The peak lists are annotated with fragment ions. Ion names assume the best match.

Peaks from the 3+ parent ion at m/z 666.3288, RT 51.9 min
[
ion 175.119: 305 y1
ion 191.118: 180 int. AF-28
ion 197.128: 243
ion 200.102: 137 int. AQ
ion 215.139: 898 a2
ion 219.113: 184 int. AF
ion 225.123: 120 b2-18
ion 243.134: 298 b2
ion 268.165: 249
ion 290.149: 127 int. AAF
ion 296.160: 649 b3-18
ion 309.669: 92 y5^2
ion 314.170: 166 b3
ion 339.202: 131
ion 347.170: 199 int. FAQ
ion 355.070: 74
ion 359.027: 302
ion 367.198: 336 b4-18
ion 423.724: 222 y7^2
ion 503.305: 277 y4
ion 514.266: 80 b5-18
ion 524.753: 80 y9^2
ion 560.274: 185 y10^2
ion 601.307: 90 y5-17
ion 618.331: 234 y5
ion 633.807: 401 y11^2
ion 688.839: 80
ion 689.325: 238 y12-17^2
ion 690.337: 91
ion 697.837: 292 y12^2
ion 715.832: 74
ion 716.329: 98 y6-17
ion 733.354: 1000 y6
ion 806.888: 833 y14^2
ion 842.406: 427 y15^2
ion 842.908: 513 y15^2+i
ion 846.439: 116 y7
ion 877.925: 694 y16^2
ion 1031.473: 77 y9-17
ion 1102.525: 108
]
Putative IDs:
1. ELAAFAQFASDLDDATRR	very high, 99%
PTMs: none | Explained intensity: 88% | Bond coverage: 12 of 17 | Observed mass: 1995.965 Da

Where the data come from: The proteins underwent trypsin digestion. These spectra were measured on Q Exactive.